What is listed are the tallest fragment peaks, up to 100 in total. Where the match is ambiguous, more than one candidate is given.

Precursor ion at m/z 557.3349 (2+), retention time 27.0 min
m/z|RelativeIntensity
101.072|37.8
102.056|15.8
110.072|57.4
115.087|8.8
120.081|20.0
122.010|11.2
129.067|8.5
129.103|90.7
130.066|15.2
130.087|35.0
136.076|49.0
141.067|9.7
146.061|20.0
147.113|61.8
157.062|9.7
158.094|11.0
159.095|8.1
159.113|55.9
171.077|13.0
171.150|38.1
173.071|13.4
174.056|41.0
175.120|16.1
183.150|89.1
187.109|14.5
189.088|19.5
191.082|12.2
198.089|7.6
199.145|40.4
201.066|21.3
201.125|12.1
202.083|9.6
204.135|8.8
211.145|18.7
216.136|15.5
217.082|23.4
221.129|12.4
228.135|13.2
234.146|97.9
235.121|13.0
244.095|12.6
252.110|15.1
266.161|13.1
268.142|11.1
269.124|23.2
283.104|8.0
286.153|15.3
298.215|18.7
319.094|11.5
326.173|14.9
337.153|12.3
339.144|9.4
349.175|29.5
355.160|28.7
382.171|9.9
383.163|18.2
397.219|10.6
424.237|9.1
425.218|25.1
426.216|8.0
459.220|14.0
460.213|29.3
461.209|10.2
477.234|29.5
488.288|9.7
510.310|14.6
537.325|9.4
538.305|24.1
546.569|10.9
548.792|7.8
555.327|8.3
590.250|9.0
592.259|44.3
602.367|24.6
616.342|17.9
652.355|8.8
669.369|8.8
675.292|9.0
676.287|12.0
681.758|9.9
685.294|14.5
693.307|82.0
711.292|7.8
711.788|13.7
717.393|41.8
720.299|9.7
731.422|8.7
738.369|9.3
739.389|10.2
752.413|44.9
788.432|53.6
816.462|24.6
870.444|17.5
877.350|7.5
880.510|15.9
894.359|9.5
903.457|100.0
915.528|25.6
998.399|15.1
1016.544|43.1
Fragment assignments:
147.113 y1
204.135 y2
488.288 y6
616.342 y8
717.393 y9
816.462 y10
915.528 y11
199.145 b2
298.215 b3
129.103 y1-H2O
130.087 y1-NH3
187.109 y2-NH3
171.150 a2
Ranking: {"VVVVTGAGGGLGK": "good, 90%"}
PTMs: none | Elemental formula: C49H88N14O15 | Error: -0.1 ppm | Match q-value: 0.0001 | Taxon: Saccharomyces cerevisiae | Stretches of unproven order: G6-A7, G8-L11

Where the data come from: In terms of species, the sample is from Saccharomyces cerevisiae. Experimental condition: material: mitochondria; method: Orbitrap Exploris 480, DDA positive mode. Cleavage enzyme: trypsin.